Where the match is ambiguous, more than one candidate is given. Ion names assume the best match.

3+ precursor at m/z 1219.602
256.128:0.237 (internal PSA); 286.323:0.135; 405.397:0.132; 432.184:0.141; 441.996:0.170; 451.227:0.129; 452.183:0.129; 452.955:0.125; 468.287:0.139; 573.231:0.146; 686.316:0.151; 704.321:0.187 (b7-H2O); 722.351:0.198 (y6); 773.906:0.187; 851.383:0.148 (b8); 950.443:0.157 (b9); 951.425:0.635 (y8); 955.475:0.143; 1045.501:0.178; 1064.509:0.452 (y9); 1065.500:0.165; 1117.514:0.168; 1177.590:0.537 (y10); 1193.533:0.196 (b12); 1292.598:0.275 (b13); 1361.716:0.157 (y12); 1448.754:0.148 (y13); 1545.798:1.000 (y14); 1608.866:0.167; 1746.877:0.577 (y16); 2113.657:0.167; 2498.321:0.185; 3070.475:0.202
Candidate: TFDSSALEVDAGVFAMGLVSNPSALLINDMLEMAK
Chance of being right: 90%
Explained intensity: 62%
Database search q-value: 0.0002
Order not fixed by the main ion series: T1-E8, D10-G12, F14-V19, S20-N21, A24-L25, N28-D29, M30-K35

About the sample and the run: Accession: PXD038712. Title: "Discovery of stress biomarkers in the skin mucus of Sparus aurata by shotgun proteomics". The biological material was derived from Sparus aurata. Sample conditions: material: skin mucus; treatment: hypoxia. Digestion protease: trypsin. Instrument for these spectra: Q Exactive.